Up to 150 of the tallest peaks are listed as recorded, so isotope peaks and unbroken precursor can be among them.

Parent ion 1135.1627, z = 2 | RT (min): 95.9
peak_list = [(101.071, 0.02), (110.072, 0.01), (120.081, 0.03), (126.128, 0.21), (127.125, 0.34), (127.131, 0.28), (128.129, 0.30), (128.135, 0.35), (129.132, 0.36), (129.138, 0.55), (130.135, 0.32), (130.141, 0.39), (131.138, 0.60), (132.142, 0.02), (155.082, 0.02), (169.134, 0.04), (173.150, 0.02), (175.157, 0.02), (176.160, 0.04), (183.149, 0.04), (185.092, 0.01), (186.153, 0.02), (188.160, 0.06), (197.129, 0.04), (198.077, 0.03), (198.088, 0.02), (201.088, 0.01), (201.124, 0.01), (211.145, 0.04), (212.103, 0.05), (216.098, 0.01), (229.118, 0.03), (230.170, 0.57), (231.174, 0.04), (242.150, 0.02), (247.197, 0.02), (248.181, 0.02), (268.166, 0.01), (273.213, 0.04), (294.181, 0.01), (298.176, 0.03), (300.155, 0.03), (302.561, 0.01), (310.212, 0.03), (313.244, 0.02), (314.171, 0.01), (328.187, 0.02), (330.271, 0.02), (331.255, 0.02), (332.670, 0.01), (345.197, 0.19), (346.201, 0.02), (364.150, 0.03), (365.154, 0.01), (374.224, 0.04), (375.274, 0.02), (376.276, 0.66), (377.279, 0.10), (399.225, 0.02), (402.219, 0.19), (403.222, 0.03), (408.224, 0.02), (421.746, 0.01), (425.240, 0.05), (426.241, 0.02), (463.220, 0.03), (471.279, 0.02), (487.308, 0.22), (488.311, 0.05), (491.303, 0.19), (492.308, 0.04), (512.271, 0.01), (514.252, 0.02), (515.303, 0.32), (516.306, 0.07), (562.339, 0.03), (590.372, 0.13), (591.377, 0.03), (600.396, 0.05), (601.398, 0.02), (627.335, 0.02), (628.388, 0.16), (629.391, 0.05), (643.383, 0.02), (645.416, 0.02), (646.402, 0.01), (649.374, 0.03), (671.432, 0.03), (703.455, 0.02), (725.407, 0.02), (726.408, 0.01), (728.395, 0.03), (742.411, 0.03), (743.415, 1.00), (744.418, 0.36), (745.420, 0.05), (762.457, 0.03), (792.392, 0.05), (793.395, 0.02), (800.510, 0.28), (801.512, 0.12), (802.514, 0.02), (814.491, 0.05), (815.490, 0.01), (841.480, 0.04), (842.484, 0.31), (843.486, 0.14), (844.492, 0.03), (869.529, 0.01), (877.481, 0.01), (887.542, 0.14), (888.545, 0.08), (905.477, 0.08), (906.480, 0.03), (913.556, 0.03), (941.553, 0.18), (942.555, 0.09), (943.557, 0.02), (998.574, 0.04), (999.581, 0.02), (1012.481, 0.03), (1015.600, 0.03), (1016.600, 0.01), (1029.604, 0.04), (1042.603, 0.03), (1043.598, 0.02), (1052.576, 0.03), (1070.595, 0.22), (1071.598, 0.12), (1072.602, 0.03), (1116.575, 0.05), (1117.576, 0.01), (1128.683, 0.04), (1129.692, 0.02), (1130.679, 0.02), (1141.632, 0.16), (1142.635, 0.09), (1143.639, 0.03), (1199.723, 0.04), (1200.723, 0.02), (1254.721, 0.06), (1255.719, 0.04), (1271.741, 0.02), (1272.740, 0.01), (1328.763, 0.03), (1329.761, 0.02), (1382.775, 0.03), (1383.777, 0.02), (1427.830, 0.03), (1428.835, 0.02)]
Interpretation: [TMT6plex]-DGLLDVVEALQSPLVDK[TMT6plex] - 0.99
Mods: a TMT 6/10/11-plex tag on the N-terminus and a TMT 6/10/11-plex tag on K17 | Monoisotopic mass: 2268.2983 Da | Explained intensity: 89% | Backbone bonds with an ion: 16 of 16 | From protein: Acyl-coenzyme A thioesterase 2, mitochondrial (Acot2, Q9QYR9) | Residues: 328-344 | Organism: Mus musculus | Precursor neutral mass: 2268.311 Da | Order not shown by the fragments: none
Assignments:
* 743.42 = b5
* 376.28 = y1
* 131.14 = reporter ion
* 230.17 = whole tag
* 129.14 = reporter ion
* 130.14 = reporter ion
* 129.13 = reporter ion
* 744.42 = b5 13C
* 128.14 = reporter ion
* 127.13 = reporter ion
* 515.30 = b3
* 130.14 = reporter ion
* 842.48 = b6
* 128.13 = reporter ion
* 127.13 = reporter ion
* 800.51 = y5
* 487.31 = a3
* 1070.60 = b8
* 126.13 = reporter ion
* 345.20 = b1
* 402.22 = b2
* 491.30 = y2
* 941.55 = b7
* 628.39 = b4
* 1141.63 = b9
* 843.49 = b6 13C
* 887.54 = y6
* 590.37 = y3
* 1071.60 = b8 13C
* 801.51 = y5 13C
* 377.28 = y1 13C
* 1142.64 = b9 13C
* 942.56 = b7 13C
* 888.55 = y6 13C
* 516.31 = b3 13C
* 1254.72 = b10
* 745.42 = b5 13C2
* 425.24 = internal PLVD
* 814.49 = a6
* 629.39 = b4 13C
* 600.40 = a4
* 488.31 = a3 13C
* 231.17 = whole tag 13C
* 998.57 = y7-NH3
* 492.31 = y2 13C
* 1255.72 = b10 13C
* 1128.68 = y8
* 211.15 = internal PL
* 183.15 = internal PL-CO
* 374.22 = a2
* 1199.72 = y9
* 229.12 = internal LD
* 300.16 = internal VEA
* 591.38 = y3 13C
* 403.22 = b2 13C
* 913.56 = a7
* 844.49 = b6 13C2
* 298.18 = internal SPL
* 1072.60 = b8 13C2
* 1052.58 = b8-H2O
* 1015.60 = y7
* 1042.60 = a8
* 1328.76 = y10
* 1143.64 = b9 13C2
* 1382.78 = b11
* 1427.83 = y11
* 310.21 = internal PLV
* 1129.69 = y8 13C
* 1200.72 = y9 13C
* 725.41 = b5-H2O
* 328.19 = internal LDV
* 999.58 = y7-NH3 13C
* 1383.78 = b11 13C
* 703.46 = y4
* 1043.60 = a8 13C
* 346.20 = b1 13C
* 1329.76 = y10 13C
* 943.56 = b7 13C2
* 101.07 = Imm-Q
* 198.09 = internal QS-H2O
* 399.23 = internal GLLD
* 601.40 = a4 13C
* 1428.84 = y11 13C
* 802.51 = y5 13C2
* 132.14 = reporter ion 13C
* 426.24 = internal PLVD 13C
* 242.15 = internal LQ
* 815.49 = a6 13C
* 726.41 = b5-H2O 13C
* 216.10 = internal QS
* 201.09 = internal EA
* 201.12 = internal LD-CO
* 185.09 = internal SP
* 314.17 = internal DVV
* 869.53 = y6-H2O
* 1016.60 = y7 13C

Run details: Species: Mus musculus. Conditions of this sample: material: skeletal muscle. The proteins were cleaved with trypsin. Mass spectrometer: Q Exactive HF.